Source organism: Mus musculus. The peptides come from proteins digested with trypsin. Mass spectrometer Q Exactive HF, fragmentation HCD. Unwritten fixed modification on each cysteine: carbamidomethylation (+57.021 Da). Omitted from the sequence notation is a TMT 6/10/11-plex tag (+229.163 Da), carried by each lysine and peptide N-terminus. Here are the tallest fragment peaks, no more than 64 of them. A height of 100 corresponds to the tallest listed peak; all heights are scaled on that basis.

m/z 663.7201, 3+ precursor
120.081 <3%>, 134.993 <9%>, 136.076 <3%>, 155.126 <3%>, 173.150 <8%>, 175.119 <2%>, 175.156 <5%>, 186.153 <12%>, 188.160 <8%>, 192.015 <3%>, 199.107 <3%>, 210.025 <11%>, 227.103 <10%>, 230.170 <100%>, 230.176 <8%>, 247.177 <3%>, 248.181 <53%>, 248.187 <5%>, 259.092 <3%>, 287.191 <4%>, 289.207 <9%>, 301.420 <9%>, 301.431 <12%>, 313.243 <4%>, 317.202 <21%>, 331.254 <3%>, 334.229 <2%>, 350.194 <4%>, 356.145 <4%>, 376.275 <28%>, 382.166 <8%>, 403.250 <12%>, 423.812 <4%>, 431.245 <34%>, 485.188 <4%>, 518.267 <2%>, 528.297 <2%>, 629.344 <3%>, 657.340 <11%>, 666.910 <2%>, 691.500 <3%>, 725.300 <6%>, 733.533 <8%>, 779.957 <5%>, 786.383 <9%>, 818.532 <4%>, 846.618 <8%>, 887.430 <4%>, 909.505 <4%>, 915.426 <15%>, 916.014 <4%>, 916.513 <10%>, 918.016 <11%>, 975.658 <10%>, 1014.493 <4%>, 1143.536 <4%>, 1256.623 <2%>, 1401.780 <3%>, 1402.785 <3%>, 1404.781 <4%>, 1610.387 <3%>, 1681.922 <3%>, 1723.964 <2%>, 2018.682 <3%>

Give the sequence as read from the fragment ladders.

Precursor m/z 663.7201 at 3+ works out to 1988.138 Da neutral mass.

The y ladder begins at 19.018 (water plus a proton) and is read from the C-terminus:
y1 376.275: +357.257 = K(+229.16)
y2 733.533: +357.258 = K(+229.16)
y3 846.618: +113.085 = L/I
y4 975.658: +129.040 = E
Mass difference, last y ion to MH+: 1013.49 = a stretch that the mass alone does not identify

b series, reading in from the N-terminus, initial value a proton (1.007):
b1 317.202: +316.195 = S with the terminal +229.16
b2 431.245: +114.043 = N
b3 528.297: +97.052 = P
b4 657.340: +129.043 = E
b5 786.383: +129.043 = E
b6 915.426: +129.043 = E
b7 1014.493: +99.067 = V
b8 1143.536: +129.043 = E
b9 1256.623: +113.087 = L/I
From the end of the b ladder to the whole peptide (MH+, less water): 714.51 = a gap consistent with K(+229.16) + K(+229.16)

The peptide that matches is SNPEEEVELKK, with a calculated mass of 1988.140 Da. Note that the steps do not separate L from I.

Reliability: 0.99
Ion assignments: 230.17 [tag ion] | 431.25 [b2] | 376.28 [y1] | 317.20 [b1] | 915.43 [b6] | 403.25 [a2] | 657.34 [b4] | 975.66 [y4] | 786.38 [b5] | 289.21 [a1] | 846.62 [y3] | 733.53 [y2] | 779.96 [y9²⁺] | 887.43 [a6] | 356.15 [int(PEE)] | 423.81 [y3²⁺] | 1143.54 [b8] | 485.19 [int(PEEE)] | 1014.49 [b7] | 629.34 [a4] | 1256.62 [b9] | 666.91 [y7²⁺] | 528.30 [b3]